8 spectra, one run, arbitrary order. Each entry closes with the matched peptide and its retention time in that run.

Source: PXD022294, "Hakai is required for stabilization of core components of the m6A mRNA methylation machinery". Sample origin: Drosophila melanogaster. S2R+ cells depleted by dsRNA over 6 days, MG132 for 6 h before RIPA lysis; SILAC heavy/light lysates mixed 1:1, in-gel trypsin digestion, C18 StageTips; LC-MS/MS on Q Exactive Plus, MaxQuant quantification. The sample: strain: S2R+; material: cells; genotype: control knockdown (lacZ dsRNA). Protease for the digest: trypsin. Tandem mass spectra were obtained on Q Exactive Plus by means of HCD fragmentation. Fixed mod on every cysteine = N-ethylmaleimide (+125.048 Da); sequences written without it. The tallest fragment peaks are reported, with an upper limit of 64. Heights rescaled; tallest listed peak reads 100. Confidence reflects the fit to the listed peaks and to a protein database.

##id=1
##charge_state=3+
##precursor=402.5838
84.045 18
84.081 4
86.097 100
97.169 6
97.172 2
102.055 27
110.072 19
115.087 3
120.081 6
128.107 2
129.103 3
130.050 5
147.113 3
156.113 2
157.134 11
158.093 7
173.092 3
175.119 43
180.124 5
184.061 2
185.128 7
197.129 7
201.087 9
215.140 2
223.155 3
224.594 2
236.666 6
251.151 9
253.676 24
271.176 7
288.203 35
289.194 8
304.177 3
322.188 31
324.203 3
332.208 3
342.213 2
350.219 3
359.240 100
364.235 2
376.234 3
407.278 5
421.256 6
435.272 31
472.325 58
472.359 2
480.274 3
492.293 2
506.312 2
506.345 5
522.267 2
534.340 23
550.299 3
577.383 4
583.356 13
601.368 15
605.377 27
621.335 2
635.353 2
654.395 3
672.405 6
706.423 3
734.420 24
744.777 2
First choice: ALHLVAELALR
Confidence in the match: 0.99
Ions assigned: 175.12: y1, 288.20: y2, 359.24: y3, 180.12: y3^2+, 472.33: y4, 236.67: y4^2+, 601.37: y5, 672.41: y6, 185.13: b2, 322.19: b3, 435.27: b4, 534.34: b5, 605.38: b6, 734.42: b7, 158.09: y1-NH3, 271.18: y2-NH3, 342.21: y3-NH3, 583.36: y5-H2O, 654.40: y6-H2O, 304.18: b3-H2O, 157.13: a2, 407.28: a4, 506.35: a5, 577.38: a6, 706.42: a7, 173.09: int. AE-CO, 201.09: int. AE, 223.16: int. LH-CO, 251.15: int. LH, 350.22: int. HLV, 364.24: int. LHL, 421.26: int. HLVA, 84.05: immonium E-H2O, 86.10: immonium L/I, 102.06: immonium E, 110.07: immonium H
tR = 144.8 min

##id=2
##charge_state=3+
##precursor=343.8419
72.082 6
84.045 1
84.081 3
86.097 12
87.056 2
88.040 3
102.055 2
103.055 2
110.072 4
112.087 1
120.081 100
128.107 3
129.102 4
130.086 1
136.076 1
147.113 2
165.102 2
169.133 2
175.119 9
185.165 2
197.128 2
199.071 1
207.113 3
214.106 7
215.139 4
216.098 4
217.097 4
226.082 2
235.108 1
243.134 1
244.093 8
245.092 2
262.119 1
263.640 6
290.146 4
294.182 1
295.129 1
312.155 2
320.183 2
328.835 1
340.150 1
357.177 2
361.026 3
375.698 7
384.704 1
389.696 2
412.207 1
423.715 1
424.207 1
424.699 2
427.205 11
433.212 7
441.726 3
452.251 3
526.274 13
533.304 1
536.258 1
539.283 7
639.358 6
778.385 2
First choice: FNEIVHDR
Confidence in the match: 0.99
Ions assigned: 175.12: y1, 290.15: y2, 427.21: y3, 214.11: y3^2+, 526.27: y4, 263.64: y4^2+, 639.36: y5, 320.18: y5^2+, 384.70: y6^2+, 441.73: y7^2+, 262.12: b2, 375.70: y6-H2O^2+, 433.21: y7-NH3^2+, 245.09: b2-NH3, 215.14: int. EI-CO, 216.10: int. NE-CO, 226.08: int. NE-H2O, 243.13: int. EI, 244.09: int. NE, 357.18: int. NEI, 72.08: immonium V, 84.05: immonium E-H2O, 86.10: immonium L/I, 87.06: immonium N, 88.04: immonium D, 102.06: immonium E, 110.07: immonium H, 112.09: immonium R-NH3, 120.08: immonium F
tR = 49.7 min

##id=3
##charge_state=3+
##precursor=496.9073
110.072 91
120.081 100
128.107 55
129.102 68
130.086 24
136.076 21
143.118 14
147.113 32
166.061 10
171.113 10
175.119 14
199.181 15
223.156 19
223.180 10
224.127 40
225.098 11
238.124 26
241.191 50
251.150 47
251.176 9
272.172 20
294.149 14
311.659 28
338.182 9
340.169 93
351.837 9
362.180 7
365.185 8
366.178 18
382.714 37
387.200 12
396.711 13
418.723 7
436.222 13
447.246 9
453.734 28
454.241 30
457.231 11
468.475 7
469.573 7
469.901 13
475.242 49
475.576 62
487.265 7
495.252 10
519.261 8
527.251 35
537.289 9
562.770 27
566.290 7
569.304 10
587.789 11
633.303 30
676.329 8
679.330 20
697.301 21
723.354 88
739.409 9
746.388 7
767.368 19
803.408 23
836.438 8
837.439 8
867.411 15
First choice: HLSHFGINM[Oxidation]AAM[Oxidation]K
Confidence in the match: 0.99
Ions assigned: 147.11: y1, 294.15: y2, 365.19: y3, 436.22: y4, 697.30: y6, 867.41: y8, 676.33: y12^2+, 251.15: b2, 338.18: b3, 475.24: b4, 238.12: b4^2+, 311.66: b5^2+, 679.33: b6, 340.17: b6^2+, 396.71: b7^2+, 453.73: b8^2+, 527.25: b9^2+, 562.77: b10^2+, 129.10: y1-H2O, 130.09: y1-NH3, 519.26: y5-CH4SO, 633.30: y6-CH4SO, 746.39: y7-CH4SO, 803.41: y8-CH4SO, 457.23: b4-H2O, 223.16: a2, 447.25: a4, 475.58: prec-CH4SO^3+, 143.12: int. GI-CO, 171.11: int. GI, 225.10: int. SH, 110.07: immonium H, 120.08: immonium F
tR = 58.4 min

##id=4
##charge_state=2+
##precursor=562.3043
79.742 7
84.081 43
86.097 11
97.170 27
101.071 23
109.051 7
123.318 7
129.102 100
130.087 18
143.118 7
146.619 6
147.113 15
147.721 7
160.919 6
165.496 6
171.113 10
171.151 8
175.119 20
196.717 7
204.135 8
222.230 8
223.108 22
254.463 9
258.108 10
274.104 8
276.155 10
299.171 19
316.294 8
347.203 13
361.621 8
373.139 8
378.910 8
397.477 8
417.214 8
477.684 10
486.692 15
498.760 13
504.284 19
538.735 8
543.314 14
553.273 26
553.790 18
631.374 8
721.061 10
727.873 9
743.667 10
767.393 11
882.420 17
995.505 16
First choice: KIDKEAYEK
Confidence in the match: 0.99
Ions assigned: 147.11: y1, 276.16: y2, 767.39: y6, 882.42: y7, 995.51: y8, 129.10: y1-H2O, 130.09: y1-NH3, 553.79: prec-NH3^2+, 84.08: immonium K-NH3, 86.10: immonium L/I
tR = 17.4 min

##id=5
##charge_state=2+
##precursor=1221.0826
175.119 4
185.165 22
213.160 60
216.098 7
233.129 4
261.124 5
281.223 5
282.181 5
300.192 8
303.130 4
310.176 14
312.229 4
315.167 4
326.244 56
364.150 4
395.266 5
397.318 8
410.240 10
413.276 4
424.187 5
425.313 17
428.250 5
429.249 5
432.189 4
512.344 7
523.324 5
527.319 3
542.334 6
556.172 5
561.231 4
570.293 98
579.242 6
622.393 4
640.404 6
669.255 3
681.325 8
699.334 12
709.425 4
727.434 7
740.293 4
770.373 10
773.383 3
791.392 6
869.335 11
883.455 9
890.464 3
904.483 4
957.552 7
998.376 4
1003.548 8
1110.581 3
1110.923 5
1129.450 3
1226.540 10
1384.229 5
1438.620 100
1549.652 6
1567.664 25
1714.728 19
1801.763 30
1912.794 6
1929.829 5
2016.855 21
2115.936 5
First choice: IVIVSQSFEPDCDLAEPYYK
Confidence in the match: 0.99
Ions assigned: 310.18: y2, 570.29: y4, 699.33: y5, 770.37: y6, 883.46: y7, 1226.54: y9, 1438.62: y11, 1567.66: y12, 1714.73: y13, 1801.76: y14, 1929.83: y15, 2016.86: y16, 2115.94: y17, 213.16: b2, 326.24: b3, 425.31: b4, 512.34: b5, 640.40: b6, 727.43: b7, 1003.55: b9, 681.33: y5-H2O, 1549.65: y12-H2O, 1912.79: y15-NH3, 622.39: b6-H2O, 709.43: b7-H2O, 185.17: a2, 397.32: a4, 216.10: int. SQ, 233.13: int. PY-CO, 261.12: int. PY, 282.18: int. IVS-H2O, 300.19: int. IVS, 303.13: int. SQS, 312.23: int. VIV, 315.17: int. VSQ, 364.15: int. SFE, 424.19: int. PYY, 428.25: int. IVSQ, 556.17: int. PDCD, 669.26: int. PDCDL, 740.29: int. PDCDLA
tR = 202.2 min

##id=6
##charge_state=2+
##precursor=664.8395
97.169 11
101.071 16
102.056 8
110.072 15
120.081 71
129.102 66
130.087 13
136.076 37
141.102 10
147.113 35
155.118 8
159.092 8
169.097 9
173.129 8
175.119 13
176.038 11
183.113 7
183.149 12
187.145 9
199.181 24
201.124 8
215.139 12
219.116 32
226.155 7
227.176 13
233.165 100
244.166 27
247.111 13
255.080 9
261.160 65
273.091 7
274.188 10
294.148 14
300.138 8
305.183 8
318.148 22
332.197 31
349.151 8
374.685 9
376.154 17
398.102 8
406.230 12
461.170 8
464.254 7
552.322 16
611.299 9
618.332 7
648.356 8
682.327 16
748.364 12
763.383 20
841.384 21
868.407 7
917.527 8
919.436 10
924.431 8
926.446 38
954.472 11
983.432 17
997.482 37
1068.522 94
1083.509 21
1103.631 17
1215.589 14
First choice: IFAAYDELTSAK
Confidence in the match: 0.99
Ions assigned: 147.11: y1, 305.18: y3, 406.23: y4, 648.36: y6, 763.38: y7, 926.45: y8, 997.48: y9, 1068.52: y10, 1215.59: y11, 261.16: b2, 332.20: b3, 129.10: y1-H2O, 130.09: y1-NH3, 201.12: y2-NH3, 233.17: a2, 187.15: int. LT-CO, 215.14: int. LT, 102.06: immonium E, 120.08: immonium F, 136.08: immonium Y
tR = 133.7 min

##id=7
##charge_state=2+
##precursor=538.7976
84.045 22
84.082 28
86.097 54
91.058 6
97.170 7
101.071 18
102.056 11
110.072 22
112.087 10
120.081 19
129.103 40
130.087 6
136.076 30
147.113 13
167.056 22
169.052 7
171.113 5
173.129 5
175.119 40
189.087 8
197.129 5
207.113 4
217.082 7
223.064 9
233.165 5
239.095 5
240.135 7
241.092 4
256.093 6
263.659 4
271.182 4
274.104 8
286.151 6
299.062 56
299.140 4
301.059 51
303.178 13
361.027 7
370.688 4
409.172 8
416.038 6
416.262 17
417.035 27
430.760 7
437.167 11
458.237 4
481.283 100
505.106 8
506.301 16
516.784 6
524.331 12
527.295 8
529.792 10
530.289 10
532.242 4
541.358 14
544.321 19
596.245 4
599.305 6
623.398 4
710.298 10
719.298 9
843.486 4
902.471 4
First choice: DTGYVPLRR
Confidence in the match: 0.99
Ions assigned: 175.12: y1, 541.36: y4, 271.18: y4^2+, 430.76: y7^2+, 481.28: y8^2+, 217.08: b2, 274.10: b3, 437.17: b4, 902.47: b8, 524.33: y4-NH3, 623.40: y5-NH3, 843.49: y7-NH3, 256.09: b3-H2O, 189.09: a2, 409.17: a4, 529.79: prec-H2O^2+, 530.29: prec-NH3^2+, 86.10: immonium L/I, 112.09: immonium R-NH3, 136.08: immonium Y
tR = 67.0 min

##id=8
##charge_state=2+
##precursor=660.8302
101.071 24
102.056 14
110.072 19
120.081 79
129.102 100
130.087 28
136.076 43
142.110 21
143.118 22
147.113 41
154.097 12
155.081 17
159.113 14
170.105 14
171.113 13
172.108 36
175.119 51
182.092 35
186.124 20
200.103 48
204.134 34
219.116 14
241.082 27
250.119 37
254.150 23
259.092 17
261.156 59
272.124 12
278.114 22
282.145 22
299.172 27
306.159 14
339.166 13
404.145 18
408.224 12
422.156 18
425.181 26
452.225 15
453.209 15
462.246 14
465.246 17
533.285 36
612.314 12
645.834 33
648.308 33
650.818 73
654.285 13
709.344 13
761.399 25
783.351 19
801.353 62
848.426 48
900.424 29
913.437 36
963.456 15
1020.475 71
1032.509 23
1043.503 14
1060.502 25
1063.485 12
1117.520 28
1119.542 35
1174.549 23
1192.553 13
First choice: RPCGVAFGFGGK
Confidence in the match: 0.99
Ions assigned: 147.11: y1, 204.13: y2, 261.16: y3, 408.22: y4, 465.25: y5, 612.31: y6, 709.34: b6, 913.44: b8, 1060.50: b9, 1117.52: b10, 1174.55: b11, 129.10: y1-H2O, 130.09: y1-NH3, 186.12: y2-H2O, 1032.51: a9, 120.08: immonium F
tR = 120.3 min